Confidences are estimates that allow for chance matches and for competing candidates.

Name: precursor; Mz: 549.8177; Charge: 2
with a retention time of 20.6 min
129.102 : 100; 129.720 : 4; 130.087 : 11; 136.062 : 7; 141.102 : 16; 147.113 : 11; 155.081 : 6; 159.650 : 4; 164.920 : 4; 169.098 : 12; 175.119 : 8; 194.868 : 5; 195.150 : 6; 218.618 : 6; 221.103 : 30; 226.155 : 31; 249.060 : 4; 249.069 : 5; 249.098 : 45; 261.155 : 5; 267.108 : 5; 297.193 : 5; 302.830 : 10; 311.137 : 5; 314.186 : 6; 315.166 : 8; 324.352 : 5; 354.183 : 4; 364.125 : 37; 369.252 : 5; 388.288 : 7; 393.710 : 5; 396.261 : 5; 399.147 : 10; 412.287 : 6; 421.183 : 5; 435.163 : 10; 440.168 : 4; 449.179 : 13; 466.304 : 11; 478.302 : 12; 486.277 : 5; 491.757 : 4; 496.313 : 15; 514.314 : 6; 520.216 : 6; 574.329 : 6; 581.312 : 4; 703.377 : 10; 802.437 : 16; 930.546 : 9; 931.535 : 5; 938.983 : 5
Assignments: 147.11 -> y1 | 574.33 -> y5 | 703.38 -> y6 | 802.44 -> y7 | 930.55 -> y8 | 169.10 -> b2 | 297.19 -> b3 | 396.26 -> b4 | 129.10 -> y1-H2O | 130.09 -> y1-NH3 | 315.17 -> y3-NH3 | 141.10 -> a2
Interpretation: APKVENKQGK
Probability: 0.99
Modified residues: none; Calculated monoisotopic mass: 1097.6193 Da; Mass error: +1.4 ppm; Share of listed intensity explained: 35%; Backbone bonds with an ion: 5 of 9; Precursor neutral mass: 1097.621 Da; Order taken from the database: A1-P2, N6-G9

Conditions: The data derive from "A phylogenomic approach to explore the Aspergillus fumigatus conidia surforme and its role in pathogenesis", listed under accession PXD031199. Experimental condition: material: conidial surface peptides (trypsin shaving); medium: potato dextrose agar. enzyme=trypsin. Measured on Q Exactive HF.